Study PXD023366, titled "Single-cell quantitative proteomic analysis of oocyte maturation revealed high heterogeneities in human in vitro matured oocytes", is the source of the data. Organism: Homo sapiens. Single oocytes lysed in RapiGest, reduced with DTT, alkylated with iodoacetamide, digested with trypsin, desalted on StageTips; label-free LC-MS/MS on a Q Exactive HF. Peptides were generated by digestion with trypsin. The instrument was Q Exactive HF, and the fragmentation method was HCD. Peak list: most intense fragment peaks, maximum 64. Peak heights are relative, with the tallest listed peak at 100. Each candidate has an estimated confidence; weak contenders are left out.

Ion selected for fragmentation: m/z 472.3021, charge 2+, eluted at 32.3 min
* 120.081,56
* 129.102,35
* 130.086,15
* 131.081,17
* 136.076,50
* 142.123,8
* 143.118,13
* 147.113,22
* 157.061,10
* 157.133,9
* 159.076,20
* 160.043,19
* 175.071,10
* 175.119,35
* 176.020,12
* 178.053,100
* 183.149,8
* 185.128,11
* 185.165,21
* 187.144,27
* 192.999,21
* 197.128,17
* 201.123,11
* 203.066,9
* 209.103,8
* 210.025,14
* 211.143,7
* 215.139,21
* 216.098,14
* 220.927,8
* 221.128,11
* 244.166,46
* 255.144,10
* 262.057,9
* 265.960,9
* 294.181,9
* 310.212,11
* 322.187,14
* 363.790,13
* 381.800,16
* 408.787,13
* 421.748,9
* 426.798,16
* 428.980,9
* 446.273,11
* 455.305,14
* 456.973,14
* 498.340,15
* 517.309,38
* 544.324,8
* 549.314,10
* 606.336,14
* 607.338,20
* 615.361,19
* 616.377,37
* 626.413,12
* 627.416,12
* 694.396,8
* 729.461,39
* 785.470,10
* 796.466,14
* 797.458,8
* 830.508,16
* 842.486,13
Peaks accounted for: y7 (729.461), y5 (517.309), y6 (616.377), y1 (175.119), a2 (187.144), b2 (215.139), b2-H2O (197.128), y8 (830.508), b3-H2O (310.212), y4 (446.273)
Proposed peptides: {"ITLVASALR": 0.99}
Molecular formula: C42H78N12O12; Mass error: +3.6 ppm; Matched intensity: 22%; Cleavages seen: 6 of 8; Source protein: EZH inhibitory protein (EZHIP, Q86X51); Position in protein: 217-225; Precursor neutral mass: 942.590 Da; Order not fixed by the main ion series: S6-L8